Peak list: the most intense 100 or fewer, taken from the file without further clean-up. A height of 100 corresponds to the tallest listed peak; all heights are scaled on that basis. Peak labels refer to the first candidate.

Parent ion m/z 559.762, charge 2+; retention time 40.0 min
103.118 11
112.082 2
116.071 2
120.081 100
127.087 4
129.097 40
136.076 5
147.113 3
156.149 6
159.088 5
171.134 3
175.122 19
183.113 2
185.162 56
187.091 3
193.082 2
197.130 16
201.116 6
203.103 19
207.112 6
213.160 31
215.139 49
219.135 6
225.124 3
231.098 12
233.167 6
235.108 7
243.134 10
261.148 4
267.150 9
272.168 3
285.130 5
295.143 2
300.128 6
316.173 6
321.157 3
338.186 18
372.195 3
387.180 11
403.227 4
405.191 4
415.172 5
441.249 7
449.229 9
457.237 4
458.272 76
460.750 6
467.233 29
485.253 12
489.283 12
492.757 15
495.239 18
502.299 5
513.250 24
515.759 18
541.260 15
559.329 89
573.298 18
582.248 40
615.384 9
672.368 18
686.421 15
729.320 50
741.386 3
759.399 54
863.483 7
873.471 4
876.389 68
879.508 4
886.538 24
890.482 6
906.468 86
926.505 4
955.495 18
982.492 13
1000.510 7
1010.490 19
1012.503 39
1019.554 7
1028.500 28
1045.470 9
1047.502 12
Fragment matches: 120.081 is imm. F, 876.389 is y6+, 729.320 is y5+, 215.139 is a2+, 582.248 is y4+, 467.233 is y3+, 175.122 is y1+, 495.239 is y7++, 338.186 is y2+, 243.134 is b2+, 136.076 is imm. Y, 225.124 is b2-H2O+, 321.157 is y2-NH3+, 372.195 is b3-H2O+
Sequences that fit: {"EIFFDEYR": "near certain"}
Modifications: none; Chemical formula: C53H71N11O16; Explained intensity: 29%; Bonds covered: 7 of 7; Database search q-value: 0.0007; Measured neutral mass: 1117.509 Da; Stretches of unproven order: none
Further peaks fit a co-eluting peptide: TESLALVIDR (2+, m/z 558.82): 231.098 is b2+, 502.299 is y4+, 615.384 is y5+, 686.421 is y6+, 886.538 is y8+

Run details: Protease for the digest: trypsin.